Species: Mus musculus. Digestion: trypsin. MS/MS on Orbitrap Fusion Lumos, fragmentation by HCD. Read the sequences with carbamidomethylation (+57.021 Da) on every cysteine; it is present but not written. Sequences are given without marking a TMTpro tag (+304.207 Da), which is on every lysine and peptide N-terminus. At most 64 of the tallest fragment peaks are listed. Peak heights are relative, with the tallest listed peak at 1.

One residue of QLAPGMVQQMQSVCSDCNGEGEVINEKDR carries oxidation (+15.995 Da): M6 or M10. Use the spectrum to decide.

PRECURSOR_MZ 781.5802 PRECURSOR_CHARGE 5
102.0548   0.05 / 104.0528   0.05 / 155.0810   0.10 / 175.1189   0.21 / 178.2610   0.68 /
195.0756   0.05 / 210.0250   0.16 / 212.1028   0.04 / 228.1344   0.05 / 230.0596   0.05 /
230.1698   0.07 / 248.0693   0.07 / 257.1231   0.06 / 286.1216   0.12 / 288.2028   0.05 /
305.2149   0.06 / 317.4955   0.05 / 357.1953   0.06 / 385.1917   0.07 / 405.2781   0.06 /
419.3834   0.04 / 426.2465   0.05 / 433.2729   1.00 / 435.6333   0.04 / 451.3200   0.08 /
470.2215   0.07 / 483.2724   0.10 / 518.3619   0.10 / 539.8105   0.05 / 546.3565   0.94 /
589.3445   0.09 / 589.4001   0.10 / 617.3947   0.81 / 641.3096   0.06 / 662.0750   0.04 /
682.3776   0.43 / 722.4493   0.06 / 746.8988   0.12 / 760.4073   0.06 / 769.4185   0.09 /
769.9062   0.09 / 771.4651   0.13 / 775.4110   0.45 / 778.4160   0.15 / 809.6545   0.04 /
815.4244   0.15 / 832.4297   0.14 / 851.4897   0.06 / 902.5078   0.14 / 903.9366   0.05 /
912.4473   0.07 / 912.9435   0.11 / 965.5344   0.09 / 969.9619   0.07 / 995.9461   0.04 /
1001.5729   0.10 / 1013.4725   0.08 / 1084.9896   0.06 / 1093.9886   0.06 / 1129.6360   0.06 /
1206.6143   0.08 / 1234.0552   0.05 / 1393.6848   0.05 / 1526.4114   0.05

Evidence: b6 at 902.5078, b7 at 1001.5729 and b8 at 1129.6360. Fits M10. Does not fit M6. The peptide is QLAPGMVQQM(+15.99)QSVCSDCNGEGEVINEKDR, with the modification on M10.

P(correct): 99%
Identified fragments: imm. E (102.0548) | imm. M (104.0528) | int. PG (155.0810) | y1 (175.1189) | int. VQ (228.1344) | int. CS-18 (230.0596) | int. CS (248.0693) | int. QQ (257.1231) | int. PGM (286.1216) | cleaved tag (305.2149) | int. PGMV (385.1917) | a1 (405.2781) | y4^2+ (426.2465) | b1 (433.2729) | y5^2+ (483.2724) | a2 (518.3619) | y6^2+ (539.8105) | b2 (546.3565) | y7^2+ (589.3445) | a3 (589.4001) | b3 (617.3947) | int. PGMVQQ (641.3096) | y9^2+ (682.3776) | y3 (722.4493) | y10^2+ (746.8988) | b5 (771.4651) | y11^2+ (775.4110) | y12^2+ (832.4297) | y4 (851.4897) | b6 (902.5078) | y13-17^2+ (903.9366) | y13^2+ (912.4473) | y13^2+ M+1 (912.9435) | y5 (965.5344) | y14^2+ (969.9619) | b7 (1001.5729) | y15^2+ (1013.4725) | y16-17^2+ (1084.9896) | b8 (1129.6360)